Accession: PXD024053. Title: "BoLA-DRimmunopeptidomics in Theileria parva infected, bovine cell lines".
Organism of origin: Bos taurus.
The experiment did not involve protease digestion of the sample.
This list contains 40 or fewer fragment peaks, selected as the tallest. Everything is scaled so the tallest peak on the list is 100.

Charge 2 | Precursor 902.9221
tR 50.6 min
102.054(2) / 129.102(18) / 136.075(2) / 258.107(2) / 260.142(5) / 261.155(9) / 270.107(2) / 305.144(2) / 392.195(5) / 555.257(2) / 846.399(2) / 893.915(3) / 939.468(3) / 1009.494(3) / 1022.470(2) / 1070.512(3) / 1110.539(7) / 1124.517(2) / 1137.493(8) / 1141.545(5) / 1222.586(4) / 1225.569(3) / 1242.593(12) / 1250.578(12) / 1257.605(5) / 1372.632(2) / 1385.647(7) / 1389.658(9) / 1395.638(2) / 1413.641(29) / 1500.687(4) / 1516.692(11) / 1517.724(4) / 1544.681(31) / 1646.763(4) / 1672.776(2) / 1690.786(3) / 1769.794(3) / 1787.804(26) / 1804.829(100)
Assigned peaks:
102.054	immonium E
136.075	immonium Y
258.107	internal-EQ
260.142	internal-MK
261.155	y2
270.107	b3-H2O
392.195	y3
555.257	y4
893.915	prec-H2O 2+
939.468	y7
1022.470	b9
1070.512	y8
1124.517	y9-NH3
1137.493	b10
1141.545	y9
1222.586	a11
1225.569	y10-NH3
1242.593	y10
1250.578	b11
1372.632	y11-NH3
1385.647	a12
1389.658	y11
1395.638	b12-H2O
1413.641	b12
1500.687	y12-NH3
1516.692	a13
1517.724	y12
1544.681	b13
1646.763	y13
1672.776	b14
1804.829	prec
Proposed sequence: GTEQFTAMRDLYMKN [99%]
PTMs: none
Precursor mass error: +0.7 ppm
Bond coverage: 13 of 14
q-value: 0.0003
Residues the ladder does not order: G1-T2